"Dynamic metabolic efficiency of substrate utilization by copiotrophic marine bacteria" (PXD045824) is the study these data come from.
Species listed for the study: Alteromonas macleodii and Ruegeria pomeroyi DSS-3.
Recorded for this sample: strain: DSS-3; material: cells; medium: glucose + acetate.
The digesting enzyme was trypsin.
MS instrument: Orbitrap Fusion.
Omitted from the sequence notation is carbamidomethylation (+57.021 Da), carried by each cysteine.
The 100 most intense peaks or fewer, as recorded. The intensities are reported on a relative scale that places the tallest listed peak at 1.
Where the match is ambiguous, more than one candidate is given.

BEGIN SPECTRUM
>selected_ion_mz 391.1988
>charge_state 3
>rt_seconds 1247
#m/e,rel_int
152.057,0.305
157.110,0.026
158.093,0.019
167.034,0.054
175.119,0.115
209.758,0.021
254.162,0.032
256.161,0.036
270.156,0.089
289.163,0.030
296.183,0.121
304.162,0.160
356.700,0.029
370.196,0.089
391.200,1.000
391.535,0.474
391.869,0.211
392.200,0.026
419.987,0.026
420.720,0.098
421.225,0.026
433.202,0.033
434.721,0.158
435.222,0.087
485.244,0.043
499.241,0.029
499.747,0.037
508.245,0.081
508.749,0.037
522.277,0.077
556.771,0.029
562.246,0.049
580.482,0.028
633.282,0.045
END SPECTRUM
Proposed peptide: RRPEAEEER
ID confidence: 99%
Also possible: -
PTMs: none | Formula: C46H78N18O18 | Monoisotopic mass: 1170.5741 Da | Precursor error: +0.4 ppm | Explained intensity: 80% | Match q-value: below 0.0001 | Species: Ruegeria pomeroyi
Explained peaks: y1 175.119; y2 304.162; y3 433.202; y4 562.246; y5 633.282; y8 2+ 508.245; b2 2+ 157.110; b4 2+ 270.156; b6 2+ 370.196; b7 2+ 434.721; b8 2+ 499.241; y1-NH3 158.093; b2-NH3 296.183; b4-NH3 522.277; prec 3+ 391.200; int RP 254.162; prec 3+ 13C 391.535; prec 3+ 13C2 391.869; prec 3+ 13C3 392.200; b7 2+ 13C 435.222; y8 2+ 13C 508.749